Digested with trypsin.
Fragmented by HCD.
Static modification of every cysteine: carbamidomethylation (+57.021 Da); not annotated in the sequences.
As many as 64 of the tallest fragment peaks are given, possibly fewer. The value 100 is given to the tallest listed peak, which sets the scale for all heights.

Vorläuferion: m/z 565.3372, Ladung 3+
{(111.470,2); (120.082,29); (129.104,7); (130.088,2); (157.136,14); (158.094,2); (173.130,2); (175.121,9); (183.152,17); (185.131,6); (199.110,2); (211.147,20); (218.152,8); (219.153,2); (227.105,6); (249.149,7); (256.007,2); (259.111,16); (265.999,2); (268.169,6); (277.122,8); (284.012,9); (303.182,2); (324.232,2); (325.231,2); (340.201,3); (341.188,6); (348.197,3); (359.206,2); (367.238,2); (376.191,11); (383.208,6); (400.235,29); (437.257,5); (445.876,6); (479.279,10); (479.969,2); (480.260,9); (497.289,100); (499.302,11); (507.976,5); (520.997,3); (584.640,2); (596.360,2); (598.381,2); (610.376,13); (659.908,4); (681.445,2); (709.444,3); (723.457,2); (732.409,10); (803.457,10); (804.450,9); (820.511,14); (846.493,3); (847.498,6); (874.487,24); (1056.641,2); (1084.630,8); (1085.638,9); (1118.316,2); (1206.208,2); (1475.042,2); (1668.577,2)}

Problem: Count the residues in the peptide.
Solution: A total of 17 residues.

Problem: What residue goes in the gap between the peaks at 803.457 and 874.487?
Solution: Peak-to-peak difference 71.030; matches alanine (A), residue mass 71.037.

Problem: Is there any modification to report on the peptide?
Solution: Yes, it carries carbamylation on the N-terminus.

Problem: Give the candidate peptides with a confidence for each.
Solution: [+43.0058]-AGPPPLRAAPLLPPGAR
Probability: 99%

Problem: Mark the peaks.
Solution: 158.094 y1-NH3; 175.121 y1; 183.152 internal PL-CO; 211.147 internal PL; 249.149 y5^2; 303.182 y3; 324.232 internal PLL; 383.208 y4-NH3; 400.235 y4; 480.260 y5-NH3; 497.289 y5; 610.376 y6; 723.457 y7; 732.409 b7; 803.457 b8; 820.511 y8; 874.487 b9; 1056.641 a11; 1084.630 b11; 1085.638 b11 iso1

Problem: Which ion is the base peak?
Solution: m/z 497.289 corresponds to y5, i.e. the last 5 residues (PPGAR), charge 1+.